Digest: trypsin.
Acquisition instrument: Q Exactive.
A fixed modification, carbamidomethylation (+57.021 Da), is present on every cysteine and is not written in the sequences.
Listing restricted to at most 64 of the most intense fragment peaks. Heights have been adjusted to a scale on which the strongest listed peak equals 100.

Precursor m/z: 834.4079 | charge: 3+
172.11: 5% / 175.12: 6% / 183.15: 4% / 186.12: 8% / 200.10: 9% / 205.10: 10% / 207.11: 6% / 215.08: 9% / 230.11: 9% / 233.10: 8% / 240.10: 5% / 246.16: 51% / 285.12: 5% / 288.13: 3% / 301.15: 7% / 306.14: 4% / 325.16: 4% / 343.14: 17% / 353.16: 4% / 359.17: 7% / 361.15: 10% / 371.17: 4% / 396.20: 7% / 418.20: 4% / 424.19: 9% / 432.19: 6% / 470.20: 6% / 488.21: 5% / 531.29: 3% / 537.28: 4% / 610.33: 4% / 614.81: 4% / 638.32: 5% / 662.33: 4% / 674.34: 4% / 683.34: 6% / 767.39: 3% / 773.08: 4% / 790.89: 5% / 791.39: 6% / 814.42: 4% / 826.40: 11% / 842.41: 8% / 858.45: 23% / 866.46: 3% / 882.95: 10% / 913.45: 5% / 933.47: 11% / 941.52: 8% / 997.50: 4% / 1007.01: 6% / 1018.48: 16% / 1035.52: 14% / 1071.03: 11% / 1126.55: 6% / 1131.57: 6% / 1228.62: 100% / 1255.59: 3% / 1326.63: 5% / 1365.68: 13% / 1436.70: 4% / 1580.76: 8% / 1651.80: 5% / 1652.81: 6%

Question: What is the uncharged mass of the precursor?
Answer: Mass (neutral) 2500.202 Da, computed as (m/z − 1.00728) × 3.

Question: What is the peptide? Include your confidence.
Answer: MTQAGFTIAGSAHPICPVMLGDAR
Conf.: 0.99
Lower-ranked matches: none found

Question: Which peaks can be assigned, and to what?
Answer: 172.11 internal-QA-CO | 175.12 y1 | 200.10 internal-QA | 205.10 a2 | 215.08 b2-H2O | 230.11 internal-TQ | 233.10 b2 | 246.16 y2 | 288.13 internal-GFT-H2O | 301.15 internal-TQA | 306.14 internal-GFT | 343.14 b3-H2O | 353.16 internal-GSAH | 361.15 b3 | 371.17 internal-PIC | 418.20 y4 | 432.19 b4 | 531.29 y5 | 614.81 y11(2+) | 662.33 y6 | 674.34 y12-H2O(2+) | 683.34 y12(2+) | 790.89 y15(2+) | 791.39 y15(2+)+i | 826.40 y16(2+) | 858.45 y8 | 882.95 y17(2+) | 933.47 y18(2+) | 1007.01 y19(2+) | 1018.48 y9 | 1035.52 y20(2+) | 1126.55 y22-NH3(2+) | 1131.57 y10 | 1228.62 y11 | 1255.59 b13-H2O | 1365.68 y12 | 1436.70 y13 | 1580.76 y15 | 1651.80 y16 | 1652.81 y16+i

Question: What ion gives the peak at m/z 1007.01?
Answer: That peak, m/z 1007.01, is y19(2+): the last 19 residues (FTIAGSAHPICPVMLGDAR), charge 2+.

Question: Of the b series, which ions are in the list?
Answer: b2, b3 and b4.